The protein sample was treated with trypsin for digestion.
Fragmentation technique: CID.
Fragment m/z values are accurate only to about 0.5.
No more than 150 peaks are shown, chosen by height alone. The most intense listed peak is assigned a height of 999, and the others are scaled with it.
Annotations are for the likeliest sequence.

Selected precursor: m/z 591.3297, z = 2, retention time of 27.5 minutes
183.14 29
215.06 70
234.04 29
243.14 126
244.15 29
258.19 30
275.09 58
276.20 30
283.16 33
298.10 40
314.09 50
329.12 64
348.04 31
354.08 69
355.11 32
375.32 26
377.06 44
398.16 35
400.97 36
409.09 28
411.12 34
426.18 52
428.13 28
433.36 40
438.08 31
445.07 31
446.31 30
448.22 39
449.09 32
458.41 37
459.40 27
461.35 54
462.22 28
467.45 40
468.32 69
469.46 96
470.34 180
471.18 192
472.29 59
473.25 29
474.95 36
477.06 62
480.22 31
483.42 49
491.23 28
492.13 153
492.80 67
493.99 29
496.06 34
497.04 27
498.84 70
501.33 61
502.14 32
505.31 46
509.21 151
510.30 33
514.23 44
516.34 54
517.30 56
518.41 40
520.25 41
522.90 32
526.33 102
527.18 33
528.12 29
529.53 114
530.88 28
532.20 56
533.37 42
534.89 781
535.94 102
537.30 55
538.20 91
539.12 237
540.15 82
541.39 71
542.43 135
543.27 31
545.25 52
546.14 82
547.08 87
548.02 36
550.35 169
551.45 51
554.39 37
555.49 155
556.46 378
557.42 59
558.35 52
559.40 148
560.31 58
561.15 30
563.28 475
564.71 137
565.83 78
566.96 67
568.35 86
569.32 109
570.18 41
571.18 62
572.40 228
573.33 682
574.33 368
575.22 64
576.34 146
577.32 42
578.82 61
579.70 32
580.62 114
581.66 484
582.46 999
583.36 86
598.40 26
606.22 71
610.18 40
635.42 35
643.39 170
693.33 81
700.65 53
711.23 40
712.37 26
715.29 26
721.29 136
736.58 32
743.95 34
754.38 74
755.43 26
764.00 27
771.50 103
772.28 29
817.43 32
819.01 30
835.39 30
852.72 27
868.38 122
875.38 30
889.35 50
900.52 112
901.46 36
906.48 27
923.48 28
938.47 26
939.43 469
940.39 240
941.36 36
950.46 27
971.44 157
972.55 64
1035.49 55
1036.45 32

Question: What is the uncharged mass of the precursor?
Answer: The calculation (m/z − 1.00728) × 2 returns 1180.645 Da.

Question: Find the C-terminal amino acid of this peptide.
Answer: Lysine, written K.

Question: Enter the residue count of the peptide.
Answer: Residue count: 12.

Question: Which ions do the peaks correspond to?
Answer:
183.14 → a2+
275.09 → y3+
411.12 → b4+
471.18 → y5+
472.29 → y5+ isotope
534.89 → y11++
539.12 → b5+
540.15 → b5+ isotope
572.40 → y6+
582.46 → precursor-H2O++
610.18 → b6+
643.39 → y7+
693.33 → b7-H2O+
711.23 → b7+
771.50 → y8+
900.52 → y9+
901.46 → y9+ isotope
971.44 → y10+
972.55 → y10+ isotope
1035.49 → b11+
1036.45 → b11+ isotope

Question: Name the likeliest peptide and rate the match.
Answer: LPAEQATPVAGK
P(correct): 99%
Next best: none

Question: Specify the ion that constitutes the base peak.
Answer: m/z 582.46 is precursor-H2O++: the whole peptide after loss of water.